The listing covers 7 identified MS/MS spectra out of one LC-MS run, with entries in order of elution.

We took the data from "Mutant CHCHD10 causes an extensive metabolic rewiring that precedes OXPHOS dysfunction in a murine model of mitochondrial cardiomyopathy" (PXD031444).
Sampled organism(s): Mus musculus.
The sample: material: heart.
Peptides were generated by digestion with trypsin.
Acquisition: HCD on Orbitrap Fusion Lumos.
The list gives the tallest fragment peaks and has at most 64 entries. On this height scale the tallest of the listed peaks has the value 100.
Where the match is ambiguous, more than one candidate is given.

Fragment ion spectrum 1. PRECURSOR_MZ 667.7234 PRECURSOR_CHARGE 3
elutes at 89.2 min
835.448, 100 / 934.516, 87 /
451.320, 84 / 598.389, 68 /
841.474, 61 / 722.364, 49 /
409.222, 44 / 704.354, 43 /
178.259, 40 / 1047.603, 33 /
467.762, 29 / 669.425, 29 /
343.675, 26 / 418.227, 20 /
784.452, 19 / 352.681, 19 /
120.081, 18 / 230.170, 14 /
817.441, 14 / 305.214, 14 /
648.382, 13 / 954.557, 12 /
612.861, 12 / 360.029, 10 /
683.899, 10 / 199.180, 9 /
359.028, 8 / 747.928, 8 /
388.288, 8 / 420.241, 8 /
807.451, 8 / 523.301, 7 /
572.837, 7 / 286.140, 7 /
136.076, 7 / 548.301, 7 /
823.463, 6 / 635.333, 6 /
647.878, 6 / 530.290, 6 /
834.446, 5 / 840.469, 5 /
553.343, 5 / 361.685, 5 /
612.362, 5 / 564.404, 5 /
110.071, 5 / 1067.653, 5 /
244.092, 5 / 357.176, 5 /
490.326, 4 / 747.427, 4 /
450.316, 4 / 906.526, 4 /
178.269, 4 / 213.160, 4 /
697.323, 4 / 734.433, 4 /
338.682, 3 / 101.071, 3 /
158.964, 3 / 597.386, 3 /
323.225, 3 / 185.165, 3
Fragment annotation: 451.320 -> y1 +K(+304.21) | 598.389 -> y2 +F | 669.425 -> y3 +A | 784.452 -> y4 +D | 841.474 -> y5 +G | 954.557 -> y6 +I | 420.241 -> b1 +(+304.21)-N(+0.98) | 548.301 -> b2 +Q | 635.333 -> b3 +S | 722.364 -> b4 +S | 835.448 -> b5 +L | 934.516 -> b6 +V | 1047.603 -> b7 +L | 823.463 -> y5-H2O | 530.290 -> b2-H2O | 704.354 -> b4-H2O | 817.441 -> b5-H2O | 807.451 -> a5 | 906.526 -> a6 | 185.165 -> int. LV-CO | 213.160 -> int. LV | 244.092 -> int. GDA | 286.140 -> int. IGD | 357.176 -> int. IGDA | 101.071 -> imm Q | 120.081 -> imm F | 305.214 -> intact tag
Likeliest peptide: (+304.21)-N(+0.98)QSSLVLIGDAFK(+304.21)
Certainty: almost certain, 98%
Modifications: a TMTpro tag on the N-terminus, deamidation on N1 and a TMTpro tag on K13
Chemical formula: C78[13C]14H151N17[15N]4O27
Bonds covered: 12 of 12

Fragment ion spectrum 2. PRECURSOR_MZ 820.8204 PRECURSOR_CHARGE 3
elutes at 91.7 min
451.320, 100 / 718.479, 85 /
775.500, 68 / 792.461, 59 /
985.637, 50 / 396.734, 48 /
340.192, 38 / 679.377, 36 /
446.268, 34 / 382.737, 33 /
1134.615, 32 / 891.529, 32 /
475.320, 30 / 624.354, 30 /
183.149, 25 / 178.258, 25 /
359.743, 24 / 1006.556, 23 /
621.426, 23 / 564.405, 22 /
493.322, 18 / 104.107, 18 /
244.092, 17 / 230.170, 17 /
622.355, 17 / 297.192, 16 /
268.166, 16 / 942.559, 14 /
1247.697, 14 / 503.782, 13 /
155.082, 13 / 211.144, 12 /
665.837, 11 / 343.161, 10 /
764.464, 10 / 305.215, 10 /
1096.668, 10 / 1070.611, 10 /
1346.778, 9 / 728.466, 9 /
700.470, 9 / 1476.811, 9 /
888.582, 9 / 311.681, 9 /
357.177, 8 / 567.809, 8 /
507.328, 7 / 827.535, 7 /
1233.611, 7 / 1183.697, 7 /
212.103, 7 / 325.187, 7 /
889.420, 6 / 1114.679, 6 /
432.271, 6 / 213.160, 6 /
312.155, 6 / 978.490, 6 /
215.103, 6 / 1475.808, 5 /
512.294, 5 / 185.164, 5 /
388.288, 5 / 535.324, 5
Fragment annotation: 451.320 -> y1 +K(+304.21) | 564.405 -> y2 +I | 621.426 -> y3 +G | 718.479 -> y4 +P | 359.743 -> y4++ | 775.500 -> y5 +G | 888.582 -> y6 +L | 985.637 -> y7 +P | 493.322 -> y7++ | 1114.679 -> y8 +E | 475.320 -> b1 +(+304.21)-K(+42.01) | 622.355 -> b2 +M(+15.99) | 311.681 -> b2++ | 679.377 -> b3 +G | 340.192 -> b3++ | 792.461 -> b4 +L | 396.734 -> b4++ | 891.529 -> b5 +V | 446.268 -> b5++ | 1006.556 -> b6 +D | 503.782 -> b6++ | 1134.615 -> b7 +Q | 567.809 -> b7++ | 1247.697 -> b8 +L | 624.354 -> b8++ | 1346.778 -> b9 +V | 1475.808 -> b10 +E | 700.470 -> y4-H2O | 1096.668 -> y8-H2O | 728.466 -> b4-CH4SO | 827.535 -> b5-CH4SO | 942.559 -> b6-CH4SO | 1070.611 -> b7-CH4SO | 1183.697 -> b8-CH4SO | 764.464 -> a4 | 155.082 -> int. GP | 183.149 -> int. PL-CO | 185.164 -> int. LV-CO | 211.144 -> int. PL | 212.103 -> int. GPG | 213.160 -> int. LV | 215.103 -> int. VD | 244.092 -> int. DQ | 268.166 -> int. PLG | 325.187 -> int. LGPG | 343.161 -> int. VDQ | 357.177 -> int. DQL | 535.324 -> int. PLGPGI | 305.215 -> intact tag | 1476.811 -> b10 M+1
Likeliest peptide: (+304.21)-K(+42.01)M(+15.99)GLVDQLVEPLGPGIK(+304.21)
Certainty: highly likely, 90%
Modifications: a TMTpro tag on the N-terminus, acetylation on K1, oxidation on M2 and a TMTpro tag on K17
Chemical formula: C99[13C]14H192N22[15N]4O31S
Bonds covered: 16 of 16

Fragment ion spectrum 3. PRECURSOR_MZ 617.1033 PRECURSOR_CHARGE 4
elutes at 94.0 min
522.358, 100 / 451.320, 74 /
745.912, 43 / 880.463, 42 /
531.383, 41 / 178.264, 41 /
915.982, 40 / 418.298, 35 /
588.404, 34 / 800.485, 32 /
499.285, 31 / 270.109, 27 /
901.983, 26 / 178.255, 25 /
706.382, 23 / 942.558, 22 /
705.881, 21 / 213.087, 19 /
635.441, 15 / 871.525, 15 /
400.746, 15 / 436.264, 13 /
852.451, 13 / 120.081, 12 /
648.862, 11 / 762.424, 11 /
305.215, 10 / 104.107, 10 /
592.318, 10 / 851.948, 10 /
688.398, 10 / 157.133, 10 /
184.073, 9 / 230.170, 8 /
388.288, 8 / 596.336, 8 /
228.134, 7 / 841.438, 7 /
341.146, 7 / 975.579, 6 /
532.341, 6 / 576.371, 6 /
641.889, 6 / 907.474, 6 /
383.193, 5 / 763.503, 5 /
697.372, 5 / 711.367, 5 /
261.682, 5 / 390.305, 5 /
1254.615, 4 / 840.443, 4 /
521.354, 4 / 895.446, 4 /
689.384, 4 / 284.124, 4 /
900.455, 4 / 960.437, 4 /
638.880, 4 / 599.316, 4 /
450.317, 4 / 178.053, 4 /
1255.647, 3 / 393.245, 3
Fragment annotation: 451.320 -> y1 +K(+304.21) | 522.358 -> y2 +A | 261.682 -> y2++ | 635.441 -> y3 +L | 763.503 -> y5 +GA | 975.579 -> y7 +PD | 592.318 -> y9++ +AD(+21.98) | 648.862 -> y10++ +L | 705.881 -> y11++ +N | 762.424 -> y12++ +I | 418.298 -> b1 +(+304.21)-L | 531.383 -> b2 +L | 588.404 -> b3 +G | 800.485 -> b5 +PD | 871.525 -> b6 +A | 942.558 -> b7 +A | 697.372 -> y11-NH3++ | 390.305 -> a1 | 213.087 -> int. PD | 228.134 -> int. IN | 270.109 -> int. GPD | 284.124 -> int. PDA | 341.146 -> int. GPDA | 383.193 -> int. LGPD | 305.215 -> intact tag | 706.382 -> y11++ M+1
Likeliest peptide: (+304.21)-LLGPDAAINLADPDGALAK(+304.21) + a sodium ion in place of a proton (+21.982 Da) (site open)
Certainty: highly likely, 90%

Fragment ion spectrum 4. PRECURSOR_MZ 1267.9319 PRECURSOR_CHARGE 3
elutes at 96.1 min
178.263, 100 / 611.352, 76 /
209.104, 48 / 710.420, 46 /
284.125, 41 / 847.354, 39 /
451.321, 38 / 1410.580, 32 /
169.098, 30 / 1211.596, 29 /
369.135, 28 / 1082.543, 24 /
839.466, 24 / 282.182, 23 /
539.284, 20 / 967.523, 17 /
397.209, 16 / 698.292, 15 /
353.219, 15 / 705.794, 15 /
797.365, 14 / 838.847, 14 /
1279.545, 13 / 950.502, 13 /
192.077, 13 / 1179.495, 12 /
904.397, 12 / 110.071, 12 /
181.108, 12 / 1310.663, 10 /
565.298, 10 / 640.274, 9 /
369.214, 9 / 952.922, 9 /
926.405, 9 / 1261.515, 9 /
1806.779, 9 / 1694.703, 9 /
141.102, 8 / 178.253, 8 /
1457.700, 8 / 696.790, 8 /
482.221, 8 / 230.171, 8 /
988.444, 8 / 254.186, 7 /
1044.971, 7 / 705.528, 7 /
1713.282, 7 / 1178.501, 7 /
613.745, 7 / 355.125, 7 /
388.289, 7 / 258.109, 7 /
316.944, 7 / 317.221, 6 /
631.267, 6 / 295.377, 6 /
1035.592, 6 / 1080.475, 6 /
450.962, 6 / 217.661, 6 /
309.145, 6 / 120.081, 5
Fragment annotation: 451.321 -> y1 +K(+304.21) | 611.352 -> y2 +C(+57.02) | 710.420 -> y3 +V | 839.466 -> y4 +E | 967.523 -> y5 +Q | 1082.543 -> y6 +D | 1211.596 -> y7 +E | 1310.663 -> y8 +V | 209.104 -> b2 +AH | 369.135 -> b3 +C(+57.02) | 482.221 -> b4 +L | 698.292 -> b6 +SE | 797.365 -> b7 +V | 926.405 -> b8 +E | 1178.501 -> b10 +HD | 1279.545 -> b11 +T | 640.274 -> b11++ | 1410.580 -> b12 +M | 705.794 -> b12++ | 847.354 -> b15++ +PAD | 1806.779 -> b16 +L | 950.502 -> y5-NH3 | 631.267 -> b11-H2O++ | 696.790 -> b12-H2O++ | 181.108 -> a2 | 141.102 -> int. PA-CO | 169.098 -> int. PA | 258.109 -> int. QE | 282.182 -> int. LPA | 284.125 -> int. PAD | 353.219 -> int. PAIA | 397.209 -> int. PADL | 539.284 -> int. PAIAAD | 565.298 -> int. PADLPA | 110.071 -> imm H | 120.081 -> imm F
Likeliest peptide: AHC(+57.02)LSEVEHDTMPADLPAIAADFVEDQEVC(+57.02)K(+304.21)
Certainty: almost certain, 99%
Modifications: carbamidomethylation on C3, carbamidomethylation on C30 and a TMTpro tag on K31
Chemical formula: C156[13C]7H254N40[15N]2O56S3
Bonds covered: 19 of 30

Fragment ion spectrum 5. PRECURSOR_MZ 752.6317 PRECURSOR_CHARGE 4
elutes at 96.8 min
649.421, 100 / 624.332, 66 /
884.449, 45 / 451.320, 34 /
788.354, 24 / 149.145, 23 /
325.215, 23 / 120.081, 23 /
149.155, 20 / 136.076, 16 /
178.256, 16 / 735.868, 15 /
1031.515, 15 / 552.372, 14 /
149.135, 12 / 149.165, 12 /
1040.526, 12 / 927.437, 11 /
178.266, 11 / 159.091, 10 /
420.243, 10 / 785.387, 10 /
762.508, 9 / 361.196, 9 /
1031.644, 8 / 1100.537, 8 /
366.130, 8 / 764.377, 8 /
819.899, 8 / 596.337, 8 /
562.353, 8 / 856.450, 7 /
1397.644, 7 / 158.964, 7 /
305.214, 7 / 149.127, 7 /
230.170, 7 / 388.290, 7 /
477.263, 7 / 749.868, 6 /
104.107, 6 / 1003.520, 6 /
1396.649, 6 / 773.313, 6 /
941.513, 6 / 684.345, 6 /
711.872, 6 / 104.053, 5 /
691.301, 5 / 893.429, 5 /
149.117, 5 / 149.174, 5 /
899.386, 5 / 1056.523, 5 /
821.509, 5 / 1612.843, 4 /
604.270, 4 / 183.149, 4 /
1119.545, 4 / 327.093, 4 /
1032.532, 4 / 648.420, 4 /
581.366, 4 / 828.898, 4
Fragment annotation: 451.320 -> y1 +K(+304.21) | 552.372 -> y2 +T | 649.421 -> y3 +P | 325.215 -> y3++ | 762.508 -> y4 +I | 420.243 -> b1 +(+304.21)-N(+0.98) | 477.263 -> b2 +G | 624.332 -> b3 +F | 884.449 -> b5 +PY | 1031.515 -> b6 +F | 1396.649 -> b9 +SYD | 1100.537 -> b7-H2O | 596.337 -> a3 | 856.450 -> a5 | 1003.520 -> a6 | 366.130 -> int. SYD | 773.313 -> int. PYFSYD | 104.053 -> imm M | 120.081 -> imm F | 136.076 -> imm Y | 305.214 -> intact tag | 1397.644 -> b9 M+1
Likeliest peptide: (+304.21)-N(+0.98)GFPYFSYDLGSGDTSTMIPTK(+304.21)
Certainty: highly likely, 90%
Modifications: a TMTpro tag on the N-terminus, deamidation on N1 and a TMTpro tag on K22
Chemical formula: C124[13C]14H205N25[15N]4O43S
Bonds covered: 10 of 21

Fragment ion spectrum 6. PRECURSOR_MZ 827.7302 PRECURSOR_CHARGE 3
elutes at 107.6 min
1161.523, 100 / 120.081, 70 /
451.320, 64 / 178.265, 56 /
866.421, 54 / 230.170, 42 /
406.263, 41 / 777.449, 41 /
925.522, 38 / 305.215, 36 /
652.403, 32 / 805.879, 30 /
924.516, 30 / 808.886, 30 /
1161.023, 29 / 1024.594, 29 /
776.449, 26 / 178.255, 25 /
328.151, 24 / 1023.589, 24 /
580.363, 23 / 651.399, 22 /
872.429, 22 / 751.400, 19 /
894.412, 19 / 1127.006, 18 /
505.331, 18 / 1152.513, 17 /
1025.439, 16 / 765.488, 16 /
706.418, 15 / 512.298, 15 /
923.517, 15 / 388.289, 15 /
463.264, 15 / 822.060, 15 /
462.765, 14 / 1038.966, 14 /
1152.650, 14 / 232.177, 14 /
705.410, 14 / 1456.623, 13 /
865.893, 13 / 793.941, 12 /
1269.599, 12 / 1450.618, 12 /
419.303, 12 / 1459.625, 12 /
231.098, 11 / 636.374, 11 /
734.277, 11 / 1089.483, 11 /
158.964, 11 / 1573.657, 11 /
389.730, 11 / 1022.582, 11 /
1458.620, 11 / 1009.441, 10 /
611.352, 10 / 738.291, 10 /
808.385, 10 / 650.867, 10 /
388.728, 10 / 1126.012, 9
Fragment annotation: 451.320 -> y1 +K(+304.21) | 611.352 -> y2 +C(+57.02) | 872.429 -> y4 +TC(+57.02) | 1009.441 -> y5 +D(+21.98) | 1269.599 -> y7 +FL | 808.385 -> y10++ +FAQ | 865.893 -> y11++ +D | 406.263 -> b1 +(+304.21)-T | 505.331 -> b2 +V | 636.374 -> b3 +M | 751.400 -> b4 +D | 866.421 -> b5 +D | 822.060 -> precursor-NH3+++ | 120.081 -> imm F | 305.215 -> intact tag
Likeliest peptide: (+304.21)-TVMDDFAQFLDTC(+57.02)C(+57.02)K(+304.21) + a sodium ion in place of a proton (+21.982 Da) (site open)
Certainty: highly likely, 90%

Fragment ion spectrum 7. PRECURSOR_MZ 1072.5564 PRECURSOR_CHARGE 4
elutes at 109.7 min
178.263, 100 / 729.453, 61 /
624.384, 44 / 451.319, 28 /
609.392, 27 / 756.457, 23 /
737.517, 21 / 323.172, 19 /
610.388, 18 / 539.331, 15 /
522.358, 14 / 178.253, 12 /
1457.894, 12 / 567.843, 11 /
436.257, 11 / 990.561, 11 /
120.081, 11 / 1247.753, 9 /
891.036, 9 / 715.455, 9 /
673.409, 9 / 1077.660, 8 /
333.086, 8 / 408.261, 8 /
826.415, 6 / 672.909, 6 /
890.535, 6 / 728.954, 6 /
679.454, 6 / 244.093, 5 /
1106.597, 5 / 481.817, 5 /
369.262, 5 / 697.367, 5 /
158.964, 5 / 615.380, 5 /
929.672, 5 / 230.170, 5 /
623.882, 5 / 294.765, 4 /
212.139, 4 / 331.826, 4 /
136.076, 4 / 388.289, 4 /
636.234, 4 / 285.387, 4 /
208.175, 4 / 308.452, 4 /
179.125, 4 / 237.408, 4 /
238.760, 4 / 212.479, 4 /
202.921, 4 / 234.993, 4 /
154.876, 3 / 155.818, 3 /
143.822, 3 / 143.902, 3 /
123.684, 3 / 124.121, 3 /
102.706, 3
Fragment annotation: 451.319 -> y1 +K(+304.21) | 522.358 -> y2 +A | 609.392 -> y3 +S | 756.457 -> y4 +F | 990.561 -> y6 +SF | 737.517 -> b1 +(+304.21)-K(+304.21) | 369.262 -> b1++ | 481.817 -> b3++ +PQ | 1077.660 -> b4 +N(+0.98) | 539.331 -> b4++ | 567.843 -> b5++ +G | 1247.753 -> b6 +I | 624.384 -> b6++ | 672.909 -> b7++ +P | 1457.894 -> b8 +L | 729.453 -> b8++ | 890.535 -> b11++ +PPQ | 615.380 -> b6-H2O++ | 244.093 -> int. QN(+0.98) | 323.172 -> int. PPQ | 333.086 -> int. C(+57.02)GD | 436.257 -> int. LPPQ | 697.367 -> int. PPQIFN | 120.081 -> imm F | 136.076 -> imm Y | 673.409 -> b7++ M+1 | 891.036 -> b11++ M+1
Likeliest peptide: (+304.21)-K(+304.21)PQN(+0.98)GIPLPPQIFNEEQYC(+57.02)GDFDSFFSAK(+304.21)
Certainty: highly likely, 90%
Modifications: a TMTpro tag on the N-terminus, a TMTpro tag on K1, deamidation on N4, carbamidomethylation on C19 and a TMTpro tag on K29
Chemical formula: C178[13C]21H295N39[15N]6O57S
Bonds covered: 13 of 28